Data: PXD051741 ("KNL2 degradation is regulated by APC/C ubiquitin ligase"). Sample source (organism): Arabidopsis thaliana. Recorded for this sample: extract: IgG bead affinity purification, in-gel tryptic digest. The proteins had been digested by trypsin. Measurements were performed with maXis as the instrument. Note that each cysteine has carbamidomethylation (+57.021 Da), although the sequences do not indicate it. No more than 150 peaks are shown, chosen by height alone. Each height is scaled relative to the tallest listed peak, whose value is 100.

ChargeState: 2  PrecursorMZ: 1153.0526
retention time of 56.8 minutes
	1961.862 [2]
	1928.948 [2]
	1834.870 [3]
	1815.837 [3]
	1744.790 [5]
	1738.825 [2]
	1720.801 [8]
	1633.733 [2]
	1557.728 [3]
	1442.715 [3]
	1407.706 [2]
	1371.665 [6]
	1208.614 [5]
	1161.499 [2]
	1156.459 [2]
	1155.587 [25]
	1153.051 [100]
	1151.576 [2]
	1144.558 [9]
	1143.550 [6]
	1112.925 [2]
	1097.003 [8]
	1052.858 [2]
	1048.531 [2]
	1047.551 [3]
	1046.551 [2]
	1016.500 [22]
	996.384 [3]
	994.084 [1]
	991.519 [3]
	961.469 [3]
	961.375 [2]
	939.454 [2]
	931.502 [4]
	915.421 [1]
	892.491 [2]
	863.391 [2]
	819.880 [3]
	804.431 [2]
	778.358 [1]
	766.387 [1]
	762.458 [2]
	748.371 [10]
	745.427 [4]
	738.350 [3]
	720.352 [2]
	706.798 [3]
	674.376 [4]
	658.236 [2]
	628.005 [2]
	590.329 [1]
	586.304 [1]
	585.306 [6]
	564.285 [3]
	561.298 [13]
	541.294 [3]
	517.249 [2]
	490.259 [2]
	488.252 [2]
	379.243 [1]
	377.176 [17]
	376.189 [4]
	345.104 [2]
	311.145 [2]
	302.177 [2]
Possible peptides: {"LCPTLYDAYYNWAIAISDR": "confident"}
Modified residues: only the fixed ones
Theoretical neutral mass: 2304.0885 Da
Precursor error: +0.9 ppm
Explained intensity: 65%
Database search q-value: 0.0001
Identified fragments: y3 +SDR at 377.176, y4 +I at 490.259, y5 +A at 561.298, y6 +I at 674.376, y7 +A at 745.427, y8 +W at 931.502, y10 +YN at 1208.614, y11 +Y at 1371.665, y12 +A at 1442.715, y13 +D at 1557.728, y14 +Y at 1720.801, y17++ +PTL at 1016.500, b5 at 585.306, b6 +Y at 748.371, b7 +D at 863.391, b14 at 1744.790, b15 +A at 1815.837, b16 +I at 1928.948, parent-NH3++ at 1144.558, parent++ at 1153.051, b5 isotope at 586.304